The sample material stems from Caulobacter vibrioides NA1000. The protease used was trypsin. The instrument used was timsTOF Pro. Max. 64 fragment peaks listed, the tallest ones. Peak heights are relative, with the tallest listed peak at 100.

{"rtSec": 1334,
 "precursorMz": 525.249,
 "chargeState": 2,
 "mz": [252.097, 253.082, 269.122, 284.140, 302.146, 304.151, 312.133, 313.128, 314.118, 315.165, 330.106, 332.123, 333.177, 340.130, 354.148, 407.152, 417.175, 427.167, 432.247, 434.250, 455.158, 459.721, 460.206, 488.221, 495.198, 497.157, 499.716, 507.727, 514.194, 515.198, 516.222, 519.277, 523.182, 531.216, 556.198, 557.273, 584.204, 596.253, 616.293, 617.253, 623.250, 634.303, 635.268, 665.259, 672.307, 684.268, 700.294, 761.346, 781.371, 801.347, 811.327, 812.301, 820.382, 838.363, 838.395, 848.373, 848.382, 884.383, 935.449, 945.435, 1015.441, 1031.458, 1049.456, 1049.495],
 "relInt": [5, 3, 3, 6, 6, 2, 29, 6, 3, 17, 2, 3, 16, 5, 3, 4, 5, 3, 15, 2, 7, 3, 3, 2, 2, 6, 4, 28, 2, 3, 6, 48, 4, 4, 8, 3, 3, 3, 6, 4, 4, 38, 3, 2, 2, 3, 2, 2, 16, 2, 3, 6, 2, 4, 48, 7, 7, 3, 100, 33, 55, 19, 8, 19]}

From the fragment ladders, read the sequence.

Precursor record: m/z 525.249 | charge 2+ | neutral mass 1048.483 Da.

Take water plus a proton (19.018) as the start and read the y series from the C-terminus:
y? 333.177: +314.159 = a gap that may be K + W (this step gives no order)
y? 432.247: +99.070 = V
y? 519.277: +87.030 = S
y? 634.303: +115.026 = D
y? 781.371: +147.068 = F
y? 838.395: +57.024 = G
y? 935.449: +97.054 = P
From: last y ion; to: whole peptide (MH+); difference: 114.04 = N

b ladder from the N-terminus, baseline proton = 1.007:
b? 269.122: +268.115 = a gap that may be H + M (this step gives no order)
b? 531.216: +262.094 = a gap that may be D + F, or M + M (this step gives no order)

The steps fix NPGFDSV[314.159], where a mass stands for residues that they leave open.

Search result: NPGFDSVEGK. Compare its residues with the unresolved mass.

314.159 = EGK (calculated 314.159)
Total: 1048.483 Da calculated, 1048.483 Da from the precursor.

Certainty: 0.99
Fragment matches: 252.097 [b3-NH3]; 269.122 [b3]; 315.165 [y3-H2O]; 333.177 [y3]; 417.175 [internal-PGFD]; 432.247 [y4]; 514.194 [b5-NH3]; 519.277 [y5]; 531.216 [b5]; 616.293 [y6-H2O]; 634.303 [y6]; 700.294 [b7-NH3]; 781.371 [y7]; 820.382 [y8-H2O]; 838.395 [y8]; 935.449 [y9]; 1049.495 [precursor]